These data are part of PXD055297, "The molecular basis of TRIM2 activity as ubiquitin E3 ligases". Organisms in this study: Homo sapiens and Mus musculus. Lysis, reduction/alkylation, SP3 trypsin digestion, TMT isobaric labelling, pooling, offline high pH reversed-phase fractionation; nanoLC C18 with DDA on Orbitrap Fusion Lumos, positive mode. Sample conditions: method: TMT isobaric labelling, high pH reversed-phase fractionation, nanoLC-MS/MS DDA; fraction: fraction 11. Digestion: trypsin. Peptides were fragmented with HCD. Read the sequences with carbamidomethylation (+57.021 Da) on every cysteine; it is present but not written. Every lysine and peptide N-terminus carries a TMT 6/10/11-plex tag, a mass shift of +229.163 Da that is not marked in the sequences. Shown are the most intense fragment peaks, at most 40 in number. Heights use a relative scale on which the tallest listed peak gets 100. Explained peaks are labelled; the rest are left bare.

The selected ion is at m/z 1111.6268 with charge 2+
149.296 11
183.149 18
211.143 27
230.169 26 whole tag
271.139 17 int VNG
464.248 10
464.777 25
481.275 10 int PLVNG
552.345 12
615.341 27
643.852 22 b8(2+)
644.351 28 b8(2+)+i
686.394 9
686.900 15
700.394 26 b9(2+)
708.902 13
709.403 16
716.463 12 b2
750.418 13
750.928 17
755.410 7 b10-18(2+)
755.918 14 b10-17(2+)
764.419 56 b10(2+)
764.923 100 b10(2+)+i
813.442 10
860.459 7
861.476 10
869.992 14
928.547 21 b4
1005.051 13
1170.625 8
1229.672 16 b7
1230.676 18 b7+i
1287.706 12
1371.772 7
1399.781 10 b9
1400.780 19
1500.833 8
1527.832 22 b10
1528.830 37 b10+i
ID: EKPDSVDGLQPLVNGVP (90%)
Modifications: only the fixed ones
Formula: C93[13C]8H166N22[15N]2O31
Precursor error: +1.4 ppm
Explained intensity: 58%
Bonds covered: 6 of 16
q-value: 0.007
Protein match: Fragile X messenger ribonucleoprotein 1 (Fmr1, P35922)
Observed mass: 2221.239 Da
Residues the ladder does not order: E1-K2, P3-D4, S5-D7, P11-P17